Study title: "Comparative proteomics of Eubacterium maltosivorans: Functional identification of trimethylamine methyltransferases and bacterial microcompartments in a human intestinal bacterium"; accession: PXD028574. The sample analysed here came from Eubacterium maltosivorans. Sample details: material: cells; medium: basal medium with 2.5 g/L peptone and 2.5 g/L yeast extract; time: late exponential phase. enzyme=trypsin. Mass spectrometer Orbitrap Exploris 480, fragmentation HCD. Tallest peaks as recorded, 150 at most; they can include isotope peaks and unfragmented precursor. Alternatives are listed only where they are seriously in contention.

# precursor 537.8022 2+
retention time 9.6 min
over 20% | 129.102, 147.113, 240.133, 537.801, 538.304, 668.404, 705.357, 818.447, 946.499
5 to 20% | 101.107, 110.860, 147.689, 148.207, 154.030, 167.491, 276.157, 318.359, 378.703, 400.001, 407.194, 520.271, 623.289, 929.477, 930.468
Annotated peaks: 147.11 y1 +K, 276.16 y2 +E, 407.19 y3 +M, 520.27 y4 +I, 705.36 y6 +AN, 818.45 y7 +I, 946.50 y8 +Q, 668.40 b6, 129.10 y1-H2O, 929.48 y8-NH3, 240.13 b2-NH3, 101.11 a1, 537.80 precursor 2+, 538.30 precursor 2+ M+1
Rank 1: KQIANIMEK [0.99]
Modifications: none; Monoisotopic mass: 1073.5903 Da; Error: -0.4 ppm; Share of listed intensity explained: 78%; Cleavages seen: 7 of 8; Neutral mass: 1073.590 Da; Order not fixed by the main ion series: A4-N5